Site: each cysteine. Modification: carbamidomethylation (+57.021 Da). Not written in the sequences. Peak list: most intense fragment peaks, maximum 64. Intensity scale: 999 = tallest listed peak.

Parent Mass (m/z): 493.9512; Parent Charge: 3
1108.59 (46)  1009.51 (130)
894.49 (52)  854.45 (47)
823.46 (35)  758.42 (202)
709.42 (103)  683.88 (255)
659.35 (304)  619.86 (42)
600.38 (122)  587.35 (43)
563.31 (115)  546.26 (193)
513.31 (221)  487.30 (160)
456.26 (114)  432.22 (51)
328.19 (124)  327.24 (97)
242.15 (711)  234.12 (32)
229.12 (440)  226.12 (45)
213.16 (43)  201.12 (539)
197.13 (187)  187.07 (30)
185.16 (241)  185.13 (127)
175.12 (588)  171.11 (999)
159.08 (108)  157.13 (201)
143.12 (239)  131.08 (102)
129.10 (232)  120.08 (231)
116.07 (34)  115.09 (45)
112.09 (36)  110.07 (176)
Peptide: IGALVDANGRPQLR (almost certain)
Calculated monoisotopic mass: 1478.8318 Da | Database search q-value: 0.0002 | Measured neutral mass: 1478.832 Da | Order not fixed by the main ion series: V5-D6, A7-R10, P11-L13
Peak identities:
1108.59 (46)[y10-NH3]  1009.51 (130)[y9-NH3]
894.49 (52)[y8-NH3]  854.45 (47)[unassigned]
823.46 (35)[y7-NH3]  758.42 (202)[unassigned]
709.42 (103)[y6-NH3]  683.88 (255)[y13++]
659.35 (304)[unassigned]  619.86 (42)[unassigned]
600.38 (122)[unassigned]  587.35 (43)[unassigned]
563.31 (115)[y10++]  546.26 (193)[unassigned]
513.31 (221)[y4]  487.30 (160)[unassigned]
456.26 (114)[y8++]  432.22 (51)[unassigned]
328.19 (124)[unassigned]  327.24 (97)[unassigned]
242.15 (711)[b3]  234.12 (32)[unassigned]
229.12 (440)[unassigned]  226.12 (45)[int. PQ]
213.16 (43)[int. LV]  201.12 (539)[unassigned]
197.13 (187)[unassigned]  187.07 (30)[int. DA]
185.16 (241)[int. LV-CO]  185.13 (127)[int. AL]
175.12 (588)[y1]  171.11 (999)[b2]
159.08 (108)[int. DA-CO]  157.13 (201)[int. AL-CO]
143.12 (239)[a2]  131.08 (102)[unassigned]
129.10 (232)[unassigned]  120.08 (231)[unassigned]
116.07 (34)[unassigned]  115.09 (45)[unassigned]
112.09 (36)[imm R-NH3]  110.07 (176)[unassigned]
Probably co-isolated: DLVLNAGER (2+, m/z 493.77): 229.12 = b2 | 328.19 = b3 | 432.22 = y4 | 546.26 = y5 | 659.35 = y6

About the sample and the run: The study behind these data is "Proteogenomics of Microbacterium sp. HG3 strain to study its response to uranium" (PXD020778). In terms of species, the sample is from Microbacterium sp. Recorded for this sample: strain: HG3. Proteolytic enzyme: trypsin. Analysis was carried out on Q Exactive HF.